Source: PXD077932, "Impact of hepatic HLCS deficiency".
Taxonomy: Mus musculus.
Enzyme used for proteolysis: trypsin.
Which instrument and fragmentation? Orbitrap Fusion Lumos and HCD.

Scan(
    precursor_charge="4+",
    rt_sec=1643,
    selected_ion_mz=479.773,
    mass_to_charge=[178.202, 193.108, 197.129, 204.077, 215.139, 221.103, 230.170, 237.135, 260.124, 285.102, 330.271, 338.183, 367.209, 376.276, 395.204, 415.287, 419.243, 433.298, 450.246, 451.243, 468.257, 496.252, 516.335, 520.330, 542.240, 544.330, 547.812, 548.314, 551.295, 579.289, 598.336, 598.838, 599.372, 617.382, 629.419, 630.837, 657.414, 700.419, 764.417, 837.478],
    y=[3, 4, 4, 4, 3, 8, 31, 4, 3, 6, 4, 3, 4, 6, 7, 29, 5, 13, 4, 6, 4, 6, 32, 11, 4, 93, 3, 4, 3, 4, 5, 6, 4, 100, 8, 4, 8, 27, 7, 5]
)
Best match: K(+229.16)GEITGTVHM(+15.99)PSGK(+229.16) - probable
Molecular formula: C77[13C]8H144N20[15N]2O25S | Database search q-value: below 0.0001 | Protein match: Filamin-B (Flnb, Q80X90) | Precursor neutral mass: 1915.063 Da
Annotation:
| m/z | ion |
|---|---|
| 197.129 | internal IT-H2O |
| 215.139 | internal IT |
| 230.170 | cleaved tag |
| 237.135 | internal VH |
| 260.124 | internal TGT |
| 285.102 | internal HM(+15.99) |
| 330.271 | a(1)+ |
| 338.183 | internal TVH |
| 376.276 | y(1)+ |
| 395.204 | internal GTVH |
| 415.287 | b(2)+ |
| 419.243 | y(6)-CH4SO++ |
| 433.298 | y(2)+ |
| 451.243 | y(6)++ |
| 516.335 | a(3)+ |
| 520.330 | y(3)+ |
| 544.330 | b(3)+ |
| 551.295 | y(8)++ |
| 599.372 | y(4)-H2O+ |
| 617.382 | y(4)+ |
| 629.419 | a(4)+ |
| 657.414 | b(4)+ |
| 700.419 | y(5)-CH4SO+ |
| 764.417 | y(5)+ |
| 837.478 | y(6)-CH4SO+ |